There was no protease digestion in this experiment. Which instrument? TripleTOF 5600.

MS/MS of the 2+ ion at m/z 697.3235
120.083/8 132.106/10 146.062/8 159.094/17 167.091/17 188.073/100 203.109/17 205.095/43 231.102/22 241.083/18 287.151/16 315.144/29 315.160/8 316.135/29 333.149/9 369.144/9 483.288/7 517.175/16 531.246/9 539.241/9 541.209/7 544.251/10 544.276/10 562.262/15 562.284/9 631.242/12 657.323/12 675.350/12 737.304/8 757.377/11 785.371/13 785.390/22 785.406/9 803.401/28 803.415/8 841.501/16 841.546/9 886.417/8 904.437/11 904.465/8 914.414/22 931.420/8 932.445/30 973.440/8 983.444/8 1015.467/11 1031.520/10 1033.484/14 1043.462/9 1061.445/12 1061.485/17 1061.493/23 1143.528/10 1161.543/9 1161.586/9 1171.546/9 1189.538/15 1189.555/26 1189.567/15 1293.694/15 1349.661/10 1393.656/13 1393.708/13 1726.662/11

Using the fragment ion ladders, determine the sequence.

In neutral form, the 2+ precursor at m/z 697.3235 has a mass of 1392.632 Da.

The b-ion series, read from the N-terminus, with a start of 1.007 (one proton):
b? 562.262: +561.255 = residues left unassigned
b? 675.350: +113.088 = L/I
b? 803.401: +128.051 = Q
b? 932.445: +129.044 = E
b? 1061.493: +129.048 = E
b? 1189.555: +128.062 = Q
Difference between MH+ less water and the last b ion: 186.07 = W

Partial sequence: [561.255 Da]LQEEQW. Any L could be I.

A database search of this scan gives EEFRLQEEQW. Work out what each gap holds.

The gap of 561.255 is EEFR, calculated 561.255.
The whole peptide comes to 1392.631 Da, against 1392.632 measured.

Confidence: secure
Fragment assignments: [(205.095, "y1"), (562.262, "b4"), (675.350, "b5"), (803.401, "b6"), (932.445, "b7"), (1061.493, "b8"), (531.246, "b8²⁺"), (1189.555, "b9"), (315.144, "y2-H2O"), (316.135, "y2-NH3"), (241.083, "b2-H2O"), (544.251, "b4-H2O"), (657.323, "b5-H2O"), (785.390, "b6-H2O"), (1043.462, "b8-H2O"), (1171.546, "b9-H2O"), (231.102, "a2"), (120.083, "immonium F"), (159.094, "immonium W")]